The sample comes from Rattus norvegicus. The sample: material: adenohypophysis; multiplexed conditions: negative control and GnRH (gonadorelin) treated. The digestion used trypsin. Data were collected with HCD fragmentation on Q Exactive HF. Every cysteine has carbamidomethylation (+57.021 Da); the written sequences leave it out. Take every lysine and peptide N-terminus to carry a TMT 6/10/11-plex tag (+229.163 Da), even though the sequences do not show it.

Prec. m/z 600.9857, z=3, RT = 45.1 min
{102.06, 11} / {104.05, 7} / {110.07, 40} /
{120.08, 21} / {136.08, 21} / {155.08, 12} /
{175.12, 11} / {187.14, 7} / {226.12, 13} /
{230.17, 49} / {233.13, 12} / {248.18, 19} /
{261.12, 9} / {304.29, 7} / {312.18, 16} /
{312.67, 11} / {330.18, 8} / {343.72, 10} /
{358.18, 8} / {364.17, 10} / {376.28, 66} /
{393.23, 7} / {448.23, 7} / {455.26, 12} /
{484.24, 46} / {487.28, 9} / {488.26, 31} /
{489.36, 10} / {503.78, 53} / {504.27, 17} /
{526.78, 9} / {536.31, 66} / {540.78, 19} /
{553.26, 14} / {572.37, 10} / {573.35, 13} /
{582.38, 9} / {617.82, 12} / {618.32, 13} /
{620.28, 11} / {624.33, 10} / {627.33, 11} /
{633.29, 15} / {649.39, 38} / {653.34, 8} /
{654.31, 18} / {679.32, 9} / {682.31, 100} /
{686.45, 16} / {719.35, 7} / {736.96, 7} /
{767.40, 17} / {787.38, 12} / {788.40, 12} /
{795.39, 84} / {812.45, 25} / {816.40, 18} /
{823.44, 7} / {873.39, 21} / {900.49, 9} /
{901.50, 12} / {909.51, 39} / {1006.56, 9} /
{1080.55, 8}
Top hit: YCELPPYLCK - 99%
Modifications: only the fixed ones; Error: -0.2 ppm; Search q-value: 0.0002; Measured neutral mass: 1799.935 Da; Order not fixed by the main ion series: none
Fragment assignments: y1+ = 376.28; y2+ = 536.31; y3+ = 649.39; y4+ = 812.45; y5+ = 909.51; y5++ = 455.26; y6+ = 1006.56; y6++ = 503.78; b1+ = 393.23; b2+ = 553.26; b3+ = 682.31; b4+ = 795.39; a3+ = 654.31; a4+ = 767.40; int. PY-CO = 233.13; int. PY = 261.12; int. PPY = 358.18; Imm-E = 102.06; Imm-Y = 136.08; tag ion = 230.17